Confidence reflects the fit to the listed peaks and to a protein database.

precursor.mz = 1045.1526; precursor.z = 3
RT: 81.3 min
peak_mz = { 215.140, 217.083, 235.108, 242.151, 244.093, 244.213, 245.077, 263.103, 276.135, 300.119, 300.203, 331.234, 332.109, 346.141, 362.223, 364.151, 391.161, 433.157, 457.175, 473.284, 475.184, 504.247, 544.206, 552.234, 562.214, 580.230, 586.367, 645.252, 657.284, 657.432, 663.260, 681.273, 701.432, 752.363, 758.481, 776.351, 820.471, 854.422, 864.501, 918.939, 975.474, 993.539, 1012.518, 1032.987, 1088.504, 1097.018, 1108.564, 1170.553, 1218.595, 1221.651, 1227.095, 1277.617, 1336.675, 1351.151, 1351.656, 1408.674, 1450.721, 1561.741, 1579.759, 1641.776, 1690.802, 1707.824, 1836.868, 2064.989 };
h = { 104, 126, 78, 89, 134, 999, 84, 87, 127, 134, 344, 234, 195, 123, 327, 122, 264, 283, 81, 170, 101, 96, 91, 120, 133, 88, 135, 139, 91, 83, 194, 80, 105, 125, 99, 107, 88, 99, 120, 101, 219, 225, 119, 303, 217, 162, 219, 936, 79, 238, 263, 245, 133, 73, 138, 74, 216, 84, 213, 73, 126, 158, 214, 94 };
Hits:
1) TSEDFTIFQDIEQENDIDEYRVDAIK	almost certain
Modified residues: none
Chemical formula: C136H205N33O52
Precursor error: -1.6 ppm
Share of listed intensity explained: 72%
Protein match: Vacuolar protein sorting-associated protein 54 C-terminal domain-containing protein (EHI_189870, C4M709)
Location: 70-95
Observed mass: 3132.436 Da
Fragment ions: 331.234 -> y3, 701.432 -> y6, 864.501 -> y7, 993.539 -> y8, 1108.564 -> y9, 1221.651 -> y10, 1336.675 -> y11, 1450.721 -> y12, 1579.759 -> y13, 1707.824 -> y14, 854.422 -> y14++, 1836.868 -> y15, 918.939 -> y15++, 975.474 -> y16++, 2064.989 -> y17, 1032.987 -> y17++, 1097.018 -> y18++, 1170.553 -> y19++, 1227.095 -> y20++, 1277.617 -> y21++, 1351.151 -> y22++, 1408.674 -> y23++, 433.157 -> b4, 580.230 -> b5, 681.273 -> b6, 1561.741 -> y13-H2O, 1690.802 -> y14-NH3, 1088.504 -> y18-NH3++, 1218.595 -> y20-NH3++, 300.119 -> b3-H2O, 562.214 -> b5-H2O, 663.260 -> b6-H2O, 776.351 -> b7-H2O, 552.234 -> a5, 215.140 -> int TI, 217.083 -> int SE, 235.108 -> int DF-CO, 244.093 -> int QD, 245.077 -> int ED, 263.103 -> int DF, 276.135 -> int FQ, 332.109 -> int SED, 346.141 -> int DFT-H2O, 364.151 -> int DFT, 391.161 -> int FQD, 504.247 -> int IFQD, 1351.656 -> y22++ 13C

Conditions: Source species: Entamoeba histolytica HM-1:IMSS. The protease here was trypsin. The mass spectrometer used for acquisition was Orbitrap Fusion Lumos.